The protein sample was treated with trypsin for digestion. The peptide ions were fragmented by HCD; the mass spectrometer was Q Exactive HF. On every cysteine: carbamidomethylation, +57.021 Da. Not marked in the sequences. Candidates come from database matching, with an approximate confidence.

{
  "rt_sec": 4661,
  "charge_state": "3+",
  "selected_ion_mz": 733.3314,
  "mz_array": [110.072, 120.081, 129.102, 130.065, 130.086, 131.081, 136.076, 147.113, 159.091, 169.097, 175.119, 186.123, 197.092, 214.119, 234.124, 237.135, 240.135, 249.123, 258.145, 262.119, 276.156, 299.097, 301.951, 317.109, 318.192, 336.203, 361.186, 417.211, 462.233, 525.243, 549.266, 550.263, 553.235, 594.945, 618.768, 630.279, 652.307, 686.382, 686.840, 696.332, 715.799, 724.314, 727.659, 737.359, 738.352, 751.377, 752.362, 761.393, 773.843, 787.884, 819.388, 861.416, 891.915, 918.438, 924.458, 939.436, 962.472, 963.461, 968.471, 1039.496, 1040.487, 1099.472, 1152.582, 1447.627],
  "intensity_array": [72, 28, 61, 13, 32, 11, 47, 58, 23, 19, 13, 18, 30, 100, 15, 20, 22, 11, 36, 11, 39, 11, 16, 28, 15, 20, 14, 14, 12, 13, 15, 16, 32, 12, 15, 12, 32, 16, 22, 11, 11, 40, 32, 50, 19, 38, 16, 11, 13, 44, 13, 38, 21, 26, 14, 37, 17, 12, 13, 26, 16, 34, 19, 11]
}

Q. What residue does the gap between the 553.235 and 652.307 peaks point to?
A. They sit 99.072 apart, and that matches valine (V) (residue mass 99.068).

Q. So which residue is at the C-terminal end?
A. Residue: lysine (K).

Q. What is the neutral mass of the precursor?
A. Taking the proton mass 1.00728 off the m/z and then multiplying by 3 gives 2196.972 Da.

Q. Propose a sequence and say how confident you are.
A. {"DSNVHVVPNHCGWFSWEK": "99%"}

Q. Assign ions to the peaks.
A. 214.119 internal NV | 110.072 imm(H) | 129.102 y1-H2O | 147.113 y1 | 724.314 y11++ | 276.156 y2 | 751.377 b7 | 939.436 y7 | 258.145 y2-H2O | 1099.472 y8 | 553.235 b5 | 727.659 precursor-NH3+++ | 130.086 y1-NH3 | 652.307 b6 | 317.109 b3 | 120.081 imm(F) | 159.091 imm(W) | 891.915 y14++ | 336.203 internal VHV | 237.135 internal VH | 186.123 internal NV-CO | 962.472 b9 | 550.263 b10++ | 549.266 y4 | 618.768 y9++ | 773.843 y12++ | 525.243 a5 | 630.279 b11++ | 462.233 y3 | 1447.627 y11 | 715.799 y11-NH3++ | 696.332 y5 | 299.097 b3-H2O